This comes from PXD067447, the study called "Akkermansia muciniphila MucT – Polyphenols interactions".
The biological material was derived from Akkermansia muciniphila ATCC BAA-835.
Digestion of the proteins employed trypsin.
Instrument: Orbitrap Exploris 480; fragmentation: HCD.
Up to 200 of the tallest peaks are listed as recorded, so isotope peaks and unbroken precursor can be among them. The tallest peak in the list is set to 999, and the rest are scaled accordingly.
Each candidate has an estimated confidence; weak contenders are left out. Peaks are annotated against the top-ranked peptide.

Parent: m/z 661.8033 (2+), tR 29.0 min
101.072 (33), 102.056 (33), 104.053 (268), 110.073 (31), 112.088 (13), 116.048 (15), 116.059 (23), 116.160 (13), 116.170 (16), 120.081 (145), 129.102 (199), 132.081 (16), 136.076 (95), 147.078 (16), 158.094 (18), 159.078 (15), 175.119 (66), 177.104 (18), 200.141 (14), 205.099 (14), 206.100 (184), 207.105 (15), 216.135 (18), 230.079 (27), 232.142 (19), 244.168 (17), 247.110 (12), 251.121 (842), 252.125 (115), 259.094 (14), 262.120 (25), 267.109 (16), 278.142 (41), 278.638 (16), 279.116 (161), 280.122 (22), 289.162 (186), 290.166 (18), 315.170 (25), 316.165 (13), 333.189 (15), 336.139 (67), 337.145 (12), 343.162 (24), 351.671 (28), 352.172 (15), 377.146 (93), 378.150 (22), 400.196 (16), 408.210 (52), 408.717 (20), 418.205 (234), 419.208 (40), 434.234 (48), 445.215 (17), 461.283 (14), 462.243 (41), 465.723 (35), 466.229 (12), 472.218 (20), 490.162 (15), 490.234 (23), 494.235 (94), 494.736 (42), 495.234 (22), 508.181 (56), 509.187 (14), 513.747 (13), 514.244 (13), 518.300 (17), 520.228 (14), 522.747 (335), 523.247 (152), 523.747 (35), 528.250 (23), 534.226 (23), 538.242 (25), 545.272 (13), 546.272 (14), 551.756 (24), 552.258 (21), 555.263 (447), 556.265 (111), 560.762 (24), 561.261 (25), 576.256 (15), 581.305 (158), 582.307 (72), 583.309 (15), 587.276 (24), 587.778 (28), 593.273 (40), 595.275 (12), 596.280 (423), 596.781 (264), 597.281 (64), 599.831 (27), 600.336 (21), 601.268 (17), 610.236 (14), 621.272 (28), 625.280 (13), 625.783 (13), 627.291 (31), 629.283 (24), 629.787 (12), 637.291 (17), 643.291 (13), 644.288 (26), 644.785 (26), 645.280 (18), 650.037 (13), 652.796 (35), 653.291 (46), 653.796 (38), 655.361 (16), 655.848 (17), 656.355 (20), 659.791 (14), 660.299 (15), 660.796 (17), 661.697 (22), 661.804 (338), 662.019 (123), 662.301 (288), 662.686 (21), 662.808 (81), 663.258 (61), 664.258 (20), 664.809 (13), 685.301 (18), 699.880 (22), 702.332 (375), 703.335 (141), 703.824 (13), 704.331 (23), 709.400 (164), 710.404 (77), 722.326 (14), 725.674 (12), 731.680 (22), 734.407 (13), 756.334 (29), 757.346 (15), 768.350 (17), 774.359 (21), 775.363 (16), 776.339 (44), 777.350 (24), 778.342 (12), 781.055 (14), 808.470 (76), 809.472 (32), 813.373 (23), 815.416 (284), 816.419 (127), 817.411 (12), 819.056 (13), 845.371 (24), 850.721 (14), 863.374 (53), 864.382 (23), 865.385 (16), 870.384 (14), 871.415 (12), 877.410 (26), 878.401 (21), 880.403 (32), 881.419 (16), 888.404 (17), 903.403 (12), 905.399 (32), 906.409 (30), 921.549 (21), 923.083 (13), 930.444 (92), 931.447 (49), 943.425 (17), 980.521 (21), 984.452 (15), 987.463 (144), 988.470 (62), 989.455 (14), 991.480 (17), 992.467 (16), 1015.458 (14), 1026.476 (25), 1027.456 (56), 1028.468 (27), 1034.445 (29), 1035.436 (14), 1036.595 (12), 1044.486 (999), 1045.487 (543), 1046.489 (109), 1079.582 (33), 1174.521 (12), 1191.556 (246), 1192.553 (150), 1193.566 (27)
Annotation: y10 1044.486 | a2 251.121 | y10 iso1 1045.487 | y5 555.263 | y11++ 596.280 | y6 702.332 | prec++ 661.804 | y10++ 522.747 | prec++ iso1 662.301 | y7 815.416 | Imm-M 104.053 | y11++ iso1 596.781 | y11 1191.556 | y4 418.205 | y3 289.162 | b2 279.116 | y10++ iso1 523.247 | y11 iso1 1192.553 | Imm-F 120.081 | y9 987.463 | y6 iso1 703.335 | y7 iso1 816.419 | a2 iso1 252.125 | y5 iso1 556.265 | y10 iso2 1046.489 | y9++ 494.235 | FGGD internal 377.146 | y8 930.444 | prec++ iso2 662.808 | b3 336.139 | y1 175.119 | y11++ iso2 597.281 | y9 iso1 988.470 | b5 508.181 | y10-NH3 1027.456 | y7++ 408.210 | y8 iso1 931.447 | prec-NH3++ 653.291 | y9++ iso1 494.736 | y4 iso1 419.208 | a6 593.273 | prec-NH3++ iso1 653.796 | y8++ 465.723 | y10++ iso2 523.747 | prec-H2O++ 652.796 | Imm-E 102.056 | b8 905.399 | Imm-H 110.073 | b8 iso1 906.409 | b9 1034.445 | y11-H2O++ iso1 587.778 | b6 621.272 | y6++ 351.671 | y11 iso2 1193.566 | y10-NH3 iso1 1028.468 | GGD internal 230.079 | y10-H2O 1026.476 | y5-NH3 538.242 | FGG internal 262.120 | y11-H2O++ 587.276 | GGDL internal 343.162 | FGGD internal iso1 378.150 | y9++ iso2 495.234 | b2 iso1 280.122 | y2 232.142 | FG-CO internal 177.104 | y1-NH3 158.094 | y6-NH3 685.301 | y3 iso1 290.166 | HE internal 267.109 | y4-H2O 400.196 | y6++ iso1 352.172 | FG internal 205.099 | b5 iso1 509.187 | Imm-R-NH3 112.088 | b3 iso1 337.145 | y8++ iso1 466.229 | y11-NH3 1174.521
Putative IDs:
#1 MFGGDLFHEGGR: 0.99
PTMs: none | Molecular formula: C58H83N17O17S | Monoisotopic mass: 1321.5874 Da